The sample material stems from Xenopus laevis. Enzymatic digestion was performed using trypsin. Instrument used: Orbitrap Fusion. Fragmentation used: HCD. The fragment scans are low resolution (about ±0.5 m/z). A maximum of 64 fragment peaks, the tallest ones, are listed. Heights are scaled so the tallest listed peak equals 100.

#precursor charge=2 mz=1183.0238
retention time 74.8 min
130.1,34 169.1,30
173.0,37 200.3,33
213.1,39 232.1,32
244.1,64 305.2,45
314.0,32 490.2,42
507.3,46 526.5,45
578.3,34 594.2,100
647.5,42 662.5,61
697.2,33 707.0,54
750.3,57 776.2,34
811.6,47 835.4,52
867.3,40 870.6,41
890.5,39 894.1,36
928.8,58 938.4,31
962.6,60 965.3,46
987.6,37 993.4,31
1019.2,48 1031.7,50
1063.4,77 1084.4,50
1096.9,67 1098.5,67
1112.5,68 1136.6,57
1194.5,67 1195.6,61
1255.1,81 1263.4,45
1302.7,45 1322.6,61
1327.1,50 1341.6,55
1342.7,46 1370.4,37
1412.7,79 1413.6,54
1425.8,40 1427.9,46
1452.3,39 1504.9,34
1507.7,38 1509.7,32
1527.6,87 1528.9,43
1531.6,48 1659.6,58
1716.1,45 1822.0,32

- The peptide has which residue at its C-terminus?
  Arginine, written R.

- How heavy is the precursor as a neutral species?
  Neutral mass: 2364.033 Da; formula: (m/z − 1.00728) × 2.

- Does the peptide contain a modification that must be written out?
  No, there is none to report.

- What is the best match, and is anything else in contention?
  TADQQYMDAFNDELESFKGR [99%]

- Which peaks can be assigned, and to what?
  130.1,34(n/a) 169.1,30(n/a)
173.0,37(b2) 200.3,33(n/a)
213.1,39(n/a) 232.1,32(y2)
244.1,64(n/a) 305.2,45(n/a)
314.0,32(n/a) 490.2,42(n/a)
507.3,46(y4) 526.5,45(n/a)
578.3,34(n/a) 594.2,100(y5)
647.5,42(n/a) 662.5,61(n/a)
697.2,33(n/a) 707.0,54(y12++ or b6)
750.3,57(n/a) 776.2,34(n/a)
811.6,47(n/a) 835.4,52(n/a)
867.3,40(n/a) 870.6,41(n/a)
890.5,39(n/a) 894.1,36(n/a)
928.8,58(n/a) 938.4,31(n/a)
962.6,60(n/a) 965.3,46(n/a)
987.6,37(n/a) 993.4,31(n/a)
1019.2,48(n/a) 1031.7,50(n/a)
1063.4,77(n/a) 1084.4,50(n/a)
1096.9,67(y18++) 1098.5,67(n/a)
1112.5,68(n/a) 1136.6,57(n/a)
1194.5,67(y10) 1195.6,61(y10 M+1)
1255.1,81(n/a) 1263.4,45(n/a)
1302.7,45(n/a) 1322.6,61(n/a)
1327.1,50(n/a) 1341.6,55(y11)
1342.7,46(y11 M+1) 1370.4,37(n/a)
1412.7,79(y12) 1413.6,54(y12 M+1)
1425.8,40(n/a) 1427.9,46(n/a)
1452.3,39(n/a) 1504.9,34(n/a)
1507.7,38(n/a) 1509.7,32(n/a)
1527.6,87(y13) 1528.9,43(n/a)
1531.6,48(n/a) 1659.6,58(n/a)
1716.1,45(n/a) 1822.0,32(n/a)

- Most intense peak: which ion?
  At m/z 594.2 the ion is y5, which denotes the last 5 residues (SFKGR), charge 1+.

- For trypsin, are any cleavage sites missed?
  Missed sites: 1, after K18.

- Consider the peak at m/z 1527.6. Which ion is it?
  The ion y13 gives the peak at m/z 1527.6; it corresponds to the last 13 residues (DAFNDELESFKGR), charge 1+.